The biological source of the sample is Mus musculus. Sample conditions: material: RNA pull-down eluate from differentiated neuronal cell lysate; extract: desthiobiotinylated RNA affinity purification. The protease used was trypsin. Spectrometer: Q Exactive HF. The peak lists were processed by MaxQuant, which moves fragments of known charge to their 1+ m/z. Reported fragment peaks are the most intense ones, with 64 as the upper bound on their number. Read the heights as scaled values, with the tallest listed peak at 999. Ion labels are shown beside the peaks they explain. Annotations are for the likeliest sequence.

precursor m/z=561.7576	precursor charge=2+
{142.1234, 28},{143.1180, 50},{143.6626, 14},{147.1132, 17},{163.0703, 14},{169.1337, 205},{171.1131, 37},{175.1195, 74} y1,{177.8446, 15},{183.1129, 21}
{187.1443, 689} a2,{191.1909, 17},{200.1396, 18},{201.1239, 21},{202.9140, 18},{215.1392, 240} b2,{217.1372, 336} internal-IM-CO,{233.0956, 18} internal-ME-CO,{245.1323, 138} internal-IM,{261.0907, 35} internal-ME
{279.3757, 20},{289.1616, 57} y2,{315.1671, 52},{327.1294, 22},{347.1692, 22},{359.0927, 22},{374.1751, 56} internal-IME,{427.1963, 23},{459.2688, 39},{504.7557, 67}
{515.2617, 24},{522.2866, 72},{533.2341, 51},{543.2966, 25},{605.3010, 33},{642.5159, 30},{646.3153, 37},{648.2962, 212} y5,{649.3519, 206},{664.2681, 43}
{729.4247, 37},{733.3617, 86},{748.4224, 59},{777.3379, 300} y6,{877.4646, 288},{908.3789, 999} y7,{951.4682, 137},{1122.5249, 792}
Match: TIMETEENR [99%]
PTMs: none
Formula: C44H75N13O19S
Calculated monoisotopic mass: 1121.5023 Da
Error: -1.5 ppm
Intensity explained: 54%
Cleavages seen: 5 of 8
Protein: Inhibitor of Bruton tyrosine kinase (Ibtk, Q6ZPR6)
Position in protein: 1124-1132
Species: Mus musculus